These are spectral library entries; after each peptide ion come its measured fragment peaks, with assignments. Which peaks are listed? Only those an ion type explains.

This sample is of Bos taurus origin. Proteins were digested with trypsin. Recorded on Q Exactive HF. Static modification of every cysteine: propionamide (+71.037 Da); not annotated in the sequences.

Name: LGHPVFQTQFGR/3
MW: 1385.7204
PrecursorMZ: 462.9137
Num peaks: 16
101.071 18 immonium Q
110.071 52 immonium H
120.081 100 immonium F
143.118 70 a2
169.133 22 int(PV-28)
171.112 56 b2
175.119 37 y1
197.129 15 int(PV)
232.140 20 y2
308.171 27 b3
379.209 41 y3
490.241 15 y4-17
504.294 21 b5
507.266 25 y4
608.313 27 y5
651.355 16 b6
Probability correct: 99%